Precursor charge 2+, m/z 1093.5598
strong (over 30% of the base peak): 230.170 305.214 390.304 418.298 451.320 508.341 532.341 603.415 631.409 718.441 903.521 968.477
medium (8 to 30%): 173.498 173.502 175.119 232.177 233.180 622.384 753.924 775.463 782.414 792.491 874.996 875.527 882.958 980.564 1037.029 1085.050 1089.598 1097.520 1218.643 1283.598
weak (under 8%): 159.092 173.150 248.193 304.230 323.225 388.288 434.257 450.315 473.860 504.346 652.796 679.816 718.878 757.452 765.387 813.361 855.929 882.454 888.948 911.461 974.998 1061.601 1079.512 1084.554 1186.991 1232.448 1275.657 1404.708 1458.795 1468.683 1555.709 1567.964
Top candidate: [+304.2071]-INVSGQWEGEC[+57.0215]NGK[+304.2071], 99%
PTMs: a TMTpro tag on the N-terminus, carbamidomethylation on C11 and a TMTpro tag on K14; Chemical formula: C81[13C]14H150N22[15N]4O30S; Theoretical neutral mass: 2185.1083 Da; Precursor mass error: -1.5 ppm; Explained intensity: 73%; Backbone bonds with an ion: 13 of 13; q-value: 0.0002; Source protein: Adapter molecule crk (Crk, Q63768); Residues: 269-282; Protein's organism: Rattus norvegicus; Observed mass: 2185.105 Da
Fragment annotation: 159.09: immonium W; 305.21: whole tag; 390.30: a1; 418.30: b1; 451.32: y1; 504.35: a2; 508.34: y2; 532.34: b2; 603.42: a3; 622.38: y3; 631.41: b3; 718.44: b4; 757.45: b5-H2O; 765.39: y4-NH3; 775.46: b5; 782.41: y4; 875.53: a6; 903.52: b6; 911.46: y5; 968.48: y6; 1061.60: a7; 1079.51: y7-H2O; 1084.55: precursor-H2O++; 1085.05: precursor-NH3++; 1089.60: b7; 1097.52: y7; 1218.64: b8; 1275.66: b9; 1283.60: y8; 1404.71: b10; 1468.68: y10; 1555.71: y11

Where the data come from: The sample originates from Rattus norvegicus. Experimental condition: material: whole brain. Peptides were produced with trypsin as the protease. Acquisition: HCD on Orbitrap Fusion.